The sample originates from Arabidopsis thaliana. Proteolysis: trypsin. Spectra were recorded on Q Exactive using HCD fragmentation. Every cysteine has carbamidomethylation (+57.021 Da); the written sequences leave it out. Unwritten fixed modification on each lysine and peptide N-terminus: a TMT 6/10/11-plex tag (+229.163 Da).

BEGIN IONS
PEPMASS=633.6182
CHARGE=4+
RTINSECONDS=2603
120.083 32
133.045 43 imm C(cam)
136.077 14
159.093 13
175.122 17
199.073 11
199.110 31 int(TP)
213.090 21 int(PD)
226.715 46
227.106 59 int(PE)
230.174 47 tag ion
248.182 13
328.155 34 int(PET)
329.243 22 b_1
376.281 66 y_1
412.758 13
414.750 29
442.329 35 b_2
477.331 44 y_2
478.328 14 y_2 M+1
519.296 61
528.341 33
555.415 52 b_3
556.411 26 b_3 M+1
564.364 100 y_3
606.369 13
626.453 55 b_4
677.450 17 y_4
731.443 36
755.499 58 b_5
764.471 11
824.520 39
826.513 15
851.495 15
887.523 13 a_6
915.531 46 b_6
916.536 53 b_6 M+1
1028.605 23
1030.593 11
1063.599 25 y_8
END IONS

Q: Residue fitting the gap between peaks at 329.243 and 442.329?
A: Observed difference: 113.086. Matching residue: leucine or isoleucine (L/I). Residue mass: 113.084.

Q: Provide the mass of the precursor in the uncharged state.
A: Result 2530.444 Da; calc: (m/z − 1.00728) × 4.

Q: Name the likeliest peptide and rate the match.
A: VILAECILPETPDSSLSTK
Probability correct: 0.99
Could also be: -

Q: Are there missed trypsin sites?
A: The peptide contains none.

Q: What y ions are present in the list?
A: y1, y2, y3, y4 and y8.

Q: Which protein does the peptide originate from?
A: Flavone 3'-O-methyltransferase 1 (OMT1, Q9FK25), residues 291 to 309; the same sequence is also encoded elsewhere (other genes: 1).